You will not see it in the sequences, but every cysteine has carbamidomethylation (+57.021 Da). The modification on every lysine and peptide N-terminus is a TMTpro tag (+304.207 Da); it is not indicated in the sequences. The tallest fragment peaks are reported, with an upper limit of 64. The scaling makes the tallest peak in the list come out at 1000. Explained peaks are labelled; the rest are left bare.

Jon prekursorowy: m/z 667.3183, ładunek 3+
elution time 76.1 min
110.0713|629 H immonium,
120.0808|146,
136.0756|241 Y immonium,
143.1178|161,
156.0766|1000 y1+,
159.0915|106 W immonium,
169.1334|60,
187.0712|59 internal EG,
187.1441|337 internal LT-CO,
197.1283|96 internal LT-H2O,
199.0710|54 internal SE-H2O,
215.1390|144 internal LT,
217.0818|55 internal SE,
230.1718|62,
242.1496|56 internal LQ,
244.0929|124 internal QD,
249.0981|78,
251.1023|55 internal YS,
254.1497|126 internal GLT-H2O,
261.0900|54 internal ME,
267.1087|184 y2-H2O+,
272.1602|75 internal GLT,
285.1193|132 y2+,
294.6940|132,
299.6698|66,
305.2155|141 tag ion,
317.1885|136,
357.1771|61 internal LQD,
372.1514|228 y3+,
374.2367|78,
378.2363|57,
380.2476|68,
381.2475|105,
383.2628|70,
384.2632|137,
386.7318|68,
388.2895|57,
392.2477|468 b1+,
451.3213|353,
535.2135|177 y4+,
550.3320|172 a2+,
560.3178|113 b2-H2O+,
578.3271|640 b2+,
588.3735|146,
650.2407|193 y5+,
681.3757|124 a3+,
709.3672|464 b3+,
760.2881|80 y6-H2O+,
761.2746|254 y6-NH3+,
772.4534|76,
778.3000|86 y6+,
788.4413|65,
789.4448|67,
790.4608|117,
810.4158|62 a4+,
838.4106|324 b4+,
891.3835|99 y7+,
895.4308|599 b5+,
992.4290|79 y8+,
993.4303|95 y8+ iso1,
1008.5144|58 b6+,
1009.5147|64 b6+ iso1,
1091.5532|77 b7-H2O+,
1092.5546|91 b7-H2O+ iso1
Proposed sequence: SWMEGLTLQDYSEH, 99%
Chemical formula: C82[13C]7H131N19[15N]2O29S
Calculated monoisotopic mass: 1998.9318 Da
Precursor error: +0.6 ppm
Intensity explained: 78%
Backbone bonds with an ion: 13 of 13
Measured neutral mass: 1998.933 Da
Termini: one end was not made by the enzyme
Order not shown by the fragments: none

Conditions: Sample source (organism): Homo sapiens. The sample: material: cells. The digesting enzyme was trypsin. Fragmentation was carried out by HCD.